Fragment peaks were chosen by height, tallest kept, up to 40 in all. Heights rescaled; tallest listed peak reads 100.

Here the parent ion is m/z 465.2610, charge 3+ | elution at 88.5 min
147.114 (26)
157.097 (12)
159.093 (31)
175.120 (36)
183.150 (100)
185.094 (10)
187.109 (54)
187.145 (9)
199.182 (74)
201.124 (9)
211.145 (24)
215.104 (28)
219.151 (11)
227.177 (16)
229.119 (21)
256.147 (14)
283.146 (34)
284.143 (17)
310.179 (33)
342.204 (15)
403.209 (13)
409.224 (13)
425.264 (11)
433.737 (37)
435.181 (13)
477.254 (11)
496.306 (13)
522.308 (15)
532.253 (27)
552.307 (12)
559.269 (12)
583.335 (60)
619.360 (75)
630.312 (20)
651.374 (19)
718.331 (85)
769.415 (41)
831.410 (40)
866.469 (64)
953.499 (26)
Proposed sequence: LLDVSPWSAHLR
Match confidence: 0.99
Mods: none
Molecular formula: C64H100N18O17
Calculated mass: 1392.7514 Da
Precursor error: +7.0 ppm
Explained intensity: 38%
Protein: DnaJ-20 (101737435, H6VTR0)
Precursor neutral mass: 1392.761 Da
Stretches of unproven order: H10-L11
Peak identities: 159.093 immonium W; 175.120 y1; 199.182 a2; 227.177 b2; 342.204 b3; 409.224 internal SAHL; 425.264 y3; 433.737 y7^2; 477.254 y8^2; 496.306 y4; 583.335 y5; 769.415 y6; 866.469 y7; 953.499 y8

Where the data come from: The sample was sourced from Bombyx mori. The sample: material: whole animal; time: egg, freshly laid (white); stage: egg. Proteins were digested with trypsin. Which instrument and fragmentation? Orbitrap Exploris 480 and HCD.